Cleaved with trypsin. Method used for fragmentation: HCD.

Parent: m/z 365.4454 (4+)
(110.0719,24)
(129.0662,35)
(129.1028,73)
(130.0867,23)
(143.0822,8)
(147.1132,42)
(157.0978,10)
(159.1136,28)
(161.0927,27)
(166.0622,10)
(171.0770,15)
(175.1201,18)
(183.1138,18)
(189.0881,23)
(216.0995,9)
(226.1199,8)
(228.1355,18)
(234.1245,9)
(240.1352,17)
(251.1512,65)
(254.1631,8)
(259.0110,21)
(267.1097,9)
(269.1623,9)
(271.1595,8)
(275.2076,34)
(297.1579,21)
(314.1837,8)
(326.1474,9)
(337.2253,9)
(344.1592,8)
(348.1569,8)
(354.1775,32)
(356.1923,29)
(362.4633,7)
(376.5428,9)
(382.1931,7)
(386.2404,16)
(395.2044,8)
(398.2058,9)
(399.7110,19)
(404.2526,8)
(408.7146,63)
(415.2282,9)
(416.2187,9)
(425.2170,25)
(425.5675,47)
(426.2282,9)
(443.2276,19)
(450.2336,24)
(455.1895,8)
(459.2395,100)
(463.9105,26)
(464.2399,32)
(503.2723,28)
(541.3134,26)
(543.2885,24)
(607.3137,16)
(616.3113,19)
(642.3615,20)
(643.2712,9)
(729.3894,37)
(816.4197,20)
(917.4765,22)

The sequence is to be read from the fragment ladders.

For the precursor at m/z 365.4454 in charge state 4+, the neutral mass is 1457.752 Da.

Series: y; read from: C-terminus; start: water plus a proton (19.018):
y1 147.1132: +128.0954 = K
y2 275.2076: +128.0944 = K
y3 404.2526: +129.0450 = E
y4 541.3134: +137.0608 = H
y5 642.3615: +101.0481 = T
y6 729.3894: +87.0279 = S
y7 816.4197: +87.0303 = S
y8 917.4765: +101.0568 = T
From: last y ion; to: whole peptide (MH+); difference: 541.28 = a gap, left open

b ladder as read from the N-terminus, with a proton (1.007) as the base:
b(n) 129.0662: +128.0589 = maybe Q, or A + G; order not shown
b(n) 228.1355: +99.0693 = V
b(n) 356.1923: +128.0568 = maybe Q, or A + G; order not shown
b(n) 443.2276: +87.0353 = S

The complement of y 917.4765 lies 99.06 from b 443.2276: V

Together the steps give [128.0589 Da]V[128.0568 Da]SVTSSTHEKK, with each open stretch written as its mass.

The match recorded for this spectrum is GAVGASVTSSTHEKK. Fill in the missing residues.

GA accounts for the 128.0589 gap (calc. 128.059).
GA accounts for the 128.0568 gap (calc. 128.059).
Its calculated mass is 1457.747 Da, and the precursor gives 1457.752.

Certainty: almost certain, 99%
Assigned peaks: {"110.0719": "imm. H", "129.0662": "b2", "129.1028": "y1-H2O", "130.0867": "y1-NH3", "147.1132": "y1", "157.0978": "int(VG)", "161.0927": "int(TS-CO)", "171.0770": "int(TS-H2O)", "189.0881": "int(TS)", "216.0995": "int(GAS)", "228.1355": "b3", "267.1097": "int(HE)", "271.1595": "y4++", "275.2076": "y2", "326.1474": "int(STH)", "356.1923": "b5", "386.2404": "y3-H2O", "395.2044": "int(HEK)", "399.7110": "y7-H2O++", "404.2526": "y3", "408.7146": "y7++", "415.2282": "a6", "425.2170": "b6-H2O", "443.2276": "b6", "450.2336": "y8-H2O++", "455.1895": "int(STHE)", "459.2395": "y8++", "541.3134": "y4", "543.2885": "y10-H2O++", "607.3137": "y12-H2O++", "616.3113": "y12++", "642.3615": "y5", "729.3894": "y6", "816.4197": "y7", "917.4765": "y8"}